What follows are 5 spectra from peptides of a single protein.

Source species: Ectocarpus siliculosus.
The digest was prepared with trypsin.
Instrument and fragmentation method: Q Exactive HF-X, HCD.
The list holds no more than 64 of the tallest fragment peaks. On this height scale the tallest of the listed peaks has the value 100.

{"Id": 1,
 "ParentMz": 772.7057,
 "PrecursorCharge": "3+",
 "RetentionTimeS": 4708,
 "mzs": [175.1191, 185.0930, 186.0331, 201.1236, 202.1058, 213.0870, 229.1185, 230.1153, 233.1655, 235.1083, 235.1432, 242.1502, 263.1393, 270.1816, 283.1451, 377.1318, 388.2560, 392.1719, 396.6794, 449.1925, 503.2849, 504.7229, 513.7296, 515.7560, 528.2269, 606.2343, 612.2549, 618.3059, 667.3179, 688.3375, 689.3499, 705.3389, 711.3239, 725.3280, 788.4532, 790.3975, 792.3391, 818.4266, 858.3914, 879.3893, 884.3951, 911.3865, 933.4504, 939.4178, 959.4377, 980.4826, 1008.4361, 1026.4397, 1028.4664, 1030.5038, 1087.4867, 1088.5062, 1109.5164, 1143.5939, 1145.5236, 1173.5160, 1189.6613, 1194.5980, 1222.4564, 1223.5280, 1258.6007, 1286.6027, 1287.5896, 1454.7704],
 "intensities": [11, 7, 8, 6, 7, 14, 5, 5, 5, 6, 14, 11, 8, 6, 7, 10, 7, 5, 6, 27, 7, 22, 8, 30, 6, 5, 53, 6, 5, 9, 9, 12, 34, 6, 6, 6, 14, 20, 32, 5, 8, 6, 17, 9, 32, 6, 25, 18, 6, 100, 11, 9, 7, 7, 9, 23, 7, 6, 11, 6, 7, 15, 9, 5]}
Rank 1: M(+15.99)RVTQGCFSFLPDLSDDQIK
Confidence: very high
Runners-up: none
Fragment annotation: 388.2560 y3, 503.2849 y4, 618.3059 y5, 705.3389 y6, 818.4266 y7, 933.4504 y8, 1030.5038 y9, 515.7560 y9^2, 1143.5939 y10, 202.1058 b3^2, 689.3499 b6, 792.3391 b7, 396.6794 b7^2, 939.4178 b8, 1026.4397 b9, 513.7296 b9^2, 1173.5160 b10, 1286.6027 b11, 1008.4361 b9-18, 504.7229 b9-18^2, 1109.5164 b10-64, 1145.5236 a10, 1258.6007 a11, 185.0930 int(PD-28), 201.1236 int(VT), 213.0870 int(PD), 229.1185 int(DL), 230.1153 int(TQ), 235.1083 int(FS), 242.1502 int(QI), 528.2269 int(PDLSD)

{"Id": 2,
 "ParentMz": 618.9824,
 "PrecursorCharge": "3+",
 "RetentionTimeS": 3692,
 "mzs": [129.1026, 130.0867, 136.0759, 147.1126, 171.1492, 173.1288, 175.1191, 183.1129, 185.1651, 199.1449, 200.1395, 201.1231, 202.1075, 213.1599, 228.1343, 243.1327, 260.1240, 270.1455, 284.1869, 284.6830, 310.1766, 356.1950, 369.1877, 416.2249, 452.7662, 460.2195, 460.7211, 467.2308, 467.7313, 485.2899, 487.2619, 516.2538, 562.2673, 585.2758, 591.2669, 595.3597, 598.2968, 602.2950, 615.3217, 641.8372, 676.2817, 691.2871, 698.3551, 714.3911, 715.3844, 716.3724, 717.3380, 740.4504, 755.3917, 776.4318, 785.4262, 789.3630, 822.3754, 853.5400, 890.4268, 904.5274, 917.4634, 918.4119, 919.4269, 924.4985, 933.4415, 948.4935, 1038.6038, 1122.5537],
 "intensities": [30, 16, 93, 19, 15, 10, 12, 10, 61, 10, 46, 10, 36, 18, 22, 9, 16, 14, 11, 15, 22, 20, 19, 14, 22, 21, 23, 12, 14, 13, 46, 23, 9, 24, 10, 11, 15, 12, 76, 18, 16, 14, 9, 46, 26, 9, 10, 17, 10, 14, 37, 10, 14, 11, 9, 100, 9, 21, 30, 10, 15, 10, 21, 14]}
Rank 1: NIQYTISSYAVQARPSG
Confidence: very high
Runners-up: none
Fragment annotation: 260.1240 y3, 416.2249 y4, 487.2619 y5, 615.3217 y6, 714.3911 y7, 785.4262 y8, 948.4935 y9, 1122.5537 y11, 228.1343 b2, 356.1950 b3, 598.2968 y6-17, 602.2950 b5-18, 715.3844 b6-18, 890.4268 b8-17, 200.1395 a2, 136.0759 imm. Y

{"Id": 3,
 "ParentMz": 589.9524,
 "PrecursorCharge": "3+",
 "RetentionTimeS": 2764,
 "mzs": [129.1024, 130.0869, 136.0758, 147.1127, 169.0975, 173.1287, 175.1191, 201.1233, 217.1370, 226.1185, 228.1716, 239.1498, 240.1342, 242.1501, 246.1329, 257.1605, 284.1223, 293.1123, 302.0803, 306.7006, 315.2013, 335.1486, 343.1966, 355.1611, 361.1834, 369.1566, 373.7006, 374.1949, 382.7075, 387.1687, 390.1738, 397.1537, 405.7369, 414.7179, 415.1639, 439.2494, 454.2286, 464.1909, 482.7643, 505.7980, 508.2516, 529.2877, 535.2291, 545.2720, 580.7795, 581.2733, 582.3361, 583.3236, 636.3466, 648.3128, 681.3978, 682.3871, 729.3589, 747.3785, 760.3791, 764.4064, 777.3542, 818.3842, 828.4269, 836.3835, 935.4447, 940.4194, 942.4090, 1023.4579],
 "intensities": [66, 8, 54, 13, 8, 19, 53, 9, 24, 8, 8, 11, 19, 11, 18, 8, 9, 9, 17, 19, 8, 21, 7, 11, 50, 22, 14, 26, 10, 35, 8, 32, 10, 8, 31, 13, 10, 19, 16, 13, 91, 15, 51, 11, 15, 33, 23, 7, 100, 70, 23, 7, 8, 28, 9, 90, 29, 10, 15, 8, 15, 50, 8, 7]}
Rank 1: VKDPAAVM(+15.99)YELAEC(+57.02)R
Confidence: very high
Runners-up: none
Fragment annotation: 175.1191 y1, 335.1486 y2, 464.1909 y3, 535.2291 y4, 648.3128 y5, 777.3542 y6, 940.4194 y7, 228.1716 b2, 343.1966 b3, 681.3978 b7, 828.4269 b8, 414.7179 b8^2, 1023.4579 y8-64, 315.2013 a3, 240.1342 int(PAA), 242.1501 int(AAV), 284.1223 int(DPA), 355.1611 int(DPAA), 136.0758 imm. Y

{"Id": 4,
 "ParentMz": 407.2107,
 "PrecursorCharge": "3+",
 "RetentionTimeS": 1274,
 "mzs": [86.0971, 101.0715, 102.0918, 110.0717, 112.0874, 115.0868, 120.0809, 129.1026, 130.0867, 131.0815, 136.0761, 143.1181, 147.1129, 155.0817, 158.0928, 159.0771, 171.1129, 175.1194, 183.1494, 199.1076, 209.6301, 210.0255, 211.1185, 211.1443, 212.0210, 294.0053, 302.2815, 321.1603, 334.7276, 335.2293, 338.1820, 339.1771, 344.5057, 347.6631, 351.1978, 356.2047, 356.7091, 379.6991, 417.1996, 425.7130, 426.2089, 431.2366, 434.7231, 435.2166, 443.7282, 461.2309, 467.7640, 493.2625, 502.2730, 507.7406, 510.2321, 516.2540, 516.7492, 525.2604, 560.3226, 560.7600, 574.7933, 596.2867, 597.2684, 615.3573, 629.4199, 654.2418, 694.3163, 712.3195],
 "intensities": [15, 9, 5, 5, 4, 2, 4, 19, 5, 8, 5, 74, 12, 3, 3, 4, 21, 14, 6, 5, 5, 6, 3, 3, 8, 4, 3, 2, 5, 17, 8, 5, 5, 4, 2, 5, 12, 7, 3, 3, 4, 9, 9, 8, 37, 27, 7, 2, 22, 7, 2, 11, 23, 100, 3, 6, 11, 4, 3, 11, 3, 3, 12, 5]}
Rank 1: AVQARPSGDRY
Confidence: very high
Runners-up: none
Fragment annotation: 338.1820 y2, 510.2321 y4, 597.2684 y5, 694.3163 y6, 347.6631 y6^2, 425.7130 y7^2, 461.2309 y8^2, 525.2604 y9^2, 574.7933 y10^2, 171.1129 b2, 321.1603 y2-17, 417.1996 y7-17^2, 516.2540 y9-18^2, 516.7492 y9-17^2, 143.1181 a2, 356.2047 int(QAR), 101.0715 imm. Q, 112.0874 imm. R-17, 136.0761 imm. Y

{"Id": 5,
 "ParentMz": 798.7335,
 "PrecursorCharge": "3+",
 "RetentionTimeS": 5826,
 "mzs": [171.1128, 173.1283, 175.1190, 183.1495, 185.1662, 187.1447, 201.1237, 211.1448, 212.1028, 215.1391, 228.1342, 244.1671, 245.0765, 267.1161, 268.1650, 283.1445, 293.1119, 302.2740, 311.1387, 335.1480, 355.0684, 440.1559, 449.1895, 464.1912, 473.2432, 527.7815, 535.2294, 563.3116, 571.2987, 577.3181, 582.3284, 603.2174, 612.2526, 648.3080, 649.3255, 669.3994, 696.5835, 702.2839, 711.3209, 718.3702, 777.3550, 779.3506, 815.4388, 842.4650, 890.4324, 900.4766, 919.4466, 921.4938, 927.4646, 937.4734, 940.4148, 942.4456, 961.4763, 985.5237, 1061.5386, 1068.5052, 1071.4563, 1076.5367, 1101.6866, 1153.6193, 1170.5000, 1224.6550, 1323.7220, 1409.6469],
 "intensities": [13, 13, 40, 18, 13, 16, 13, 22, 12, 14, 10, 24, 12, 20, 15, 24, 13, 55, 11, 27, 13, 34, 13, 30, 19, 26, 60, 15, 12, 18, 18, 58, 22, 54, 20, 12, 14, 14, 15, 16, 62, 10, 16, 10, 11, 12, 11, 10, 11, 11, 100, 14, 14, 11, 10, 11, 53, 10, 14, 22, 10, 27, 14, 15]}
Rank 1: GLPLFDVKDPAAVMYELAEC(+57.02)R
Confidence: very high
Runners-up: none
Fragment annotation: 175.1190 y1, 335.1480 y2, 464.1912 y3, 535.2294 y4, 648.3080 y5, 777.3550 y6, 940.4148 y7, 1071.4563 y8, 1409.6469 y12, 171.1128 b2, 268.1650 b3, 985.5237 b9, 1153.6193 b11, 577.3181 b11^2, 1224.6550 b12, 1323.7220 b13, 183.1495 int(LP-28), 211.1448 int(LP), 293.1119 int(YE)

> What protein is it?
Ribulose bisphosphate carboxylase small subunit (rbcS, P24395).

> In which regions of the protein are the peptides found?
MRVTQGCFSFLPDLSDDQIK (1-20), GLPLFDVKDPAAVMYELAECR (52-72), VKDPAAVMYELAECR (58-72), NIQYTISSYAVQARPSG (120-136), AVQARPSGDRY (129-139).

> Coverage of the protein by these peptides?
Of 139 residues, they cover 61 (44%).